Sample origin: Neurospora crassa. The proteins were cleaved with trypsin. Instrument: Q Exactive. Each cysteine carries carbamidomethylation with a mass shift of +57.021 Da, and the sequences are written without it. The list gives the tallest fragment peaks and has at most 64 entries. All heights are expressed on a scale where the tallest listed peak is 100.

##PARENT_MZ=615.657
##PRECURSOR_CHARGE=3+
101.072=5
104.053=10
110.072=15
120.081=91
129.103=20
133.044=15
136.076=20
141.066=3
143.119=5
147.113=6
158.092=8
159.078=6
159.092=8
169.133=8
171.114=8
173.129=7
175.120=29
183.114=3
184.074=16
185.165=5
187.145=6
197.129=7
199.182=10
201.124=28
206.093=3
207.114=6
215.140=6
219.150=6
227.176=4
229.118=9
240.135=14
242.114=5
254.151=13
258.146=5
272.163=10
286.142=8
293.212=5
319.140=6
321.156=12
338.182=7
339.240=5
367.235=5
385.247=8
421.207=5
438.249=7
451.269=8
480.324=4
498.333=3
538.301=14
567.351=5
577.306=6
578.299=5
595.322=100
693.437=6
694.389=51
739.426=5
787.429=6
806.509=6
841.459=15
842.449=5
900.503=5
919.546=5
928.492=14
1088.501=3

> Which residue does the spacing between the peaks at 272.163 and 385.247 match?
The spacing of 113.084 matches leucine or isoleucine (L/I), whose residue mass is 113.084.

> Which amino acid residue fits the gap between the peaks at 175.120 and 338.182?
Subtraction gives 163.062, which matches the residue mass of tyrosine (Y) (163.063).

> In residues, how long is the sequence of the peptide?
A total of 17 residues.

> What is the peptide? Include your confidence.
1) LGTLLSTACSFVGSLYR	firm

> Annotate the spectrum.
m/z 120.081: immonium F
m/z 133.044: immonium C(cam)
m/z 136.076: immonium Y
m/z 141.066: int(GT-H2O)
m/z 143.119: a2
m/z 158.092: y1-NH3
m/z 159.078: int(GT)
m/z 171.114: b2
m/z 173.129: int(LS-CO)
m/z 175.120: y1
m/z 183.114: int(LS-H2O)
m/z 187.145: int(TL-CO)
m/z 197.129: int(TL-H2O)
m/z 199.182: int(LL-CO)
m/z 201.124: int(LS)
m/z 215.140: int(TL)
m/z 227.176: int(LL)
m/z 240.135: int(GSL-H2O)
m/z 254.151: b3-H2O
m/z 258.146: int(GSL)
m/z 272.163: b3
m/z 321.156: y2-NH3
m/z 338.182: y2
m/z 367.235: b4-H2O
m/z 385.247: b4
m/z 421.207: int(GSLY)
m/z 451.269: y3
m/z 480.324: b5-H2O
m/z 498.333: b5
m/z 538.301: y4
m/z 567.351: b6-H2O
m/z 577.306: y5-H2O
m/z 578.299: y5-NH3
m/z 595.322: y5
m/z 694.389: y6
m/z 841.459: y7
m/z 928.492: y8

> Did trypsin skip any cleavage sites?
No missed cleavages.

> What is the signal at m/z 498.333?
What appears at m/z 498.333 is b5, namely the first 5 residues (LGTLL), charge 1+.

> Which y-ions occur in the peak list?
y1, y2, y3, y4, y5, y6, y7 and y8.

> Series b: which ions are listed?
b2, b3, b4 and b5.